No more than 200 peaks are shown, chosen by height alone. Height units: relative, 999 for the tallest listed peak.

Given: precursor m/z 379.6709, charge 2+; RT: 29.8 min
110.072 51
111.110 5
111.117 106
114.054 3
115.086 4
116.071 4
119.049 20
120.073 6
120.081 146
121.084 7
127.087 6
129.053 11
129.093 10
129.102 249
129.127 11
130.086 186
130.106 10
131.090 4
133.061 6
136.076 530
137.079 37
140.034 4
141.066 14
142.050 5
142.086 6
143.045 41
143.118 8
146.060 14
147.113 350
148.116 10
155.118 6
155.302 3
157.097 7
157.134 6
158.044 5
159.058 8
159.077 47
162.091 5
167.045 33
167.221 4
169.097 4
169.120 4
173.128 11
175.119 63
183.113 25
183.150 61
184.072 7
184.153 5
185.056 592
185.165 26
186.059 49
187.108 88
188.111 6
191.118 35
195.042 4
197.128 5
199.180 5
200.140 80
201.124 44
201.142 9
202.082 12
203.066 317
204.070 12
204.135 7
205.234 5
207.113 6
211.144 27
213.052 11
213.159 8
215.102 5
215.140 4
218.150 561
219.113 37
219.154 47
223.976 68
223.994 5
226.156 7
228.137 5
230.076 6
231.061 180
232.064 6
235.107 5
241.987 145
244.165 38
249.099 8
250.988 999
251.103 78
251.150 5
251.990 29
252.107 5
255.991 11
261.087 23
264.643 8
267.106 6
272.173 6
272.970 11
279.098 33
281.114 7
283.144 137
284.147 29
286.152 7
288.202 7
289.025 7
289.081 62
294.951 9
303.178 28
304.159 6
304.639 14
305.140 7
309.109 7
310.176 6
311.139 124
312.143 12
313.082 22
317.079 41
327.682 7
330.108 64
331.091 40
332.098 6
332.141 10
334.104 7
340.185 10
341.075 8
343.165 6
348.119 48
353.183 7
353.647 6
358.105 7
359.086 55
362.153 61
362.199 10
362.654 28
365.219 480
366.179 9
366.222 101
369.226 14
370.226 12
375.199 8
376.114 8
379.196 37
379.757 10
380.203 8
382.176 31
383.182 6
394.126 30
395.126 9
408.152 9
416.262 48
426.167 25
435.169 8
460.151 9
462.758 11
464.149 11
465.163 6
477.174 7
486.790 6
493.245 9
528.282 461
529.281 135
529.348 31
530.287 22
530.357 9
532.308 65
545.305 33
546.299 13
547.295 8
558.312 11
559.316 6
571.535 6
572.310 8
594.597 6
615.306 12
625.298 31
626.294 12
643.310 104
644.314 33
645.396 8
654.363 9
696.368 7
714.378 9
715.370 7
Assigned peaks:
- imm(F), 120.081
- imm(F) 13C, 121.084
- y1-H2O, 129.102
- y1-NH3, 130.086
- y1-H2O 13C, 130.106
- y1-NH3 13C, 131.090
- imm(Y), 136.076
- imm(Y) 13C, 137.079
- y1, 147.113
- y1 13C, 148.116
- int(FA-CO), 191.118
- y2-H2O, 200.140
- y2-NH3, 201.124
- y2-H2O 13C, 201.142
- a2, 203.066
- a2 13C, 204.070
- b2-H2O, 213.052
- y2, 218.150
- int(FA), 219.113
- y2 13C, 219.154
- b2, 231.061
- b2 13C, 232.064
- int(DY-CO), 251.103
- int(DY-CO) 13C, 252.107
- y4 2+, 264.643
- int(DY), 279.098
- int(YF-CO), 283.144
- int(YF-CO) 13C, 284.147
- int(YF), 311.139
- int(YF) 13C, 312.143
- y3, 365.219
- y3 13C, 366.222
- b3-H2O, 376.114
- int(YFA), 382.176
- int(YFA) 13C, 383.182
- b3, 394.126
- b3 13C, 395.126
- int(DYF), 426.167
- y4, 528.282
- y4 13C, 529.281
- y4 13C2, 530.287
- y5-H2O, 625.298
- y5, 643.310
- y5 13C, 644.314
Likeliest peptide: DDYFAK (confidence 98%)
Modifications: none; Molecular formula: C35H47N7O12; Explained intensity: 55%; Taxon: Homo sapiens; Neutral mass: 757.327 Da; Residues whose order the peaks leave open: none

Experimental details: Organism(s): Homo sapiens. For digestion, trypsin was used. These are HCD spectra.